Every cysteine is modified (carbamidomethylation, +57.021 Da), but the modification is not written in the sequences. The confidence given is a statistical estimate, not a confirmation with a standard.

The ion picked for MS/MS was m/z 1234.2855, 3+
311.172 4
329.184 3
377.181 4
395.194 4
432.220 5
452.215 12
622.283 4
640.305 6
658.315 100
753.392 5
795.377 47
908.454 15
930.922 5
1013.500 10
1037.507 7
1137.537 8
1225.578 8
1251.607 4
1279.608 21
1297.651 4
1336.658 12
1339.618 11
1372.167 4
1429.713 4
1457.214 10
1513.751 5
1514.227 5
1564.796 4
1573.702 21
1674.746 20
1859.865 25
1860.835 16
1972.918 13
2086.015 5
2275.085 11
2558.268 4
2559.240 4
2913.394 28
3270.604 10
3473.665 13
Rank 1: QVTTGSTLGNAIGNITSLLNATSFNSTEIHPEGEAR - firm
PTMs: none; Explained intensity: 79%; Bond coverage: 18 of 35; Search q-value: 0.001; Precursor neutral mass: 3699.835 Da; Order taken from the database: Q1-V2, T4-T7, G9-I12, G13-I15, T16-S17, N20-A21, S23-F24, S26-T27, P31-E32, G33-R36
Labelled peaks: 311.172 -> b3-18; 329.184 -> b3; 432.220 -> y4; 640.305 -> y6-18; 658.315 -> y6; 795.377 -> y7; 908.454 -> y8; 1013.500 -> b11-17; 1037.507 -> y9; 1137.537 -> y21^2+; 1225.578 -> y11; 1279.608 -> y24^2+; 1297.651 -> b14-17; 1339.618 -> y12; 1457.214 -> y28^2+; 1513.751 -> y29^2+; 1573.702 -> y14; 1674.746 -> y15; 1859.865 -> y17; 1972.918 -> y18; 2086.015 -> y19; 2558.268 -> y24; 2913.394 -> y28; 3473.665 -> y34

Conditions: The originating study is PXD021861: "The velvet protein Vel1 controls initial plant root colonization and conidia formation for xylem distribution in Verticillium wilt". Sample source (organism): Verticillium dahliae JR2. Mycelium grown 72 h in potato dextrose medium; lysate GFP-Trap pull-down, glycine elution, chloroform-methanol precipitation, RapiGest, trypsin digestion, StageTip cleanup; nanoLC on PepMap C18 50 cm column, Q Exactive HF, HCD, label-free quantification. Sample details: strain: JR2; material: mycelium; medium: potato dextrose medium; time: 72 h growth; extract: GFP-Trap affinity pull-down. The protease here was trypsin. The mass spectrometer was Q Exactive HF. Multiply charged fragments may be listed at their singly charged m/z, since the data were charge-deconvoluted.